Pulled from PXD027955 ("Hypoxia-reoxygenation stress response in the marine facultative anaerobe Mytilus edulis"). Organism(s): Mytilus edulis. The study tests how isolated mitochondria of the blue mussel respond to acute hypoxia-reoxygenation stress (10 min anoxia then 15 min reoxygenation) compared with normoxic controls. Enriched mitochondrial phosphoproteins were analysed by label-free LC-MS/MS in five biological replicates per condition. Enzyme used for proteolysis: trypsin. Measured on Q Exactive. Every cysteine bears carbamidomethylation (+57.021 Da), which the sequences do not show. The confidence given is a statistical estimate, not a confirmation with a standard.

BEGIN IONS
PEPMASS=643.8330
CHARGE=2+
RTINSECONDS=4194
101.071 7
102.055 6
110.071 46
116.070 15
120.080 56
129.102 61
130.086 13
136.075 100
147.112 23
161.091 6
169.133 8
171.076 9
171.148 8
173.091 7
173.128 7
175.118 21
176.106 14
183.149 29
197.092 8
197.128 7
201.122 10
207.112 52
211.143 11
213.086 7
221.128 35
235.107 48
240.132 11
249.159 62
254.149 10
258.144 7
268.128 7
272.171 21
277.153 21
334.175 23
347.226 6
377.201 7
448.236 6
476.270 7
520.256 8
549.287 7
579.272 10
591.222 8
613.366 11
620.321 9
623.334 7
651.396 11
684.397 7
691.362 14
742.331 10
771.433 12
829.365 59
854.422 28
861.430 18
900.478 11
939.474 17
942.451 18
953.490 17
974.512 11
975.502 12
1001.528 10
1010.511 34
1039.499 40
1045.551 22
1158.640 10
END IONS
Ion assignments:
101.071: imm(Q)
102.055: imm(E)
120.080: imm(F)
129.102: y1-H2O
130.086: y1-NH3
136.075: imm(Y)
147.112: y1
249.159: a2
277.153: b2
347.226: y3
476.270: y4
623.334: y5
939.474: y8
1010.511: y9
Proposed peptide: YLASTQFESIK
Probability: 99%
Runners-up: none
Modifications: none
Chemical formula: C59H91N13O19
Theoretical neutral mass: 1285.6554 Da
Error: -3.1 ppm
Share of listed intensity explained: 34%
Organism: Mytilus edulis
Precursor neutral mass: 1285.651 Da
Order not shown by the fragments: Y1-L2, S4-Q6, S9-I10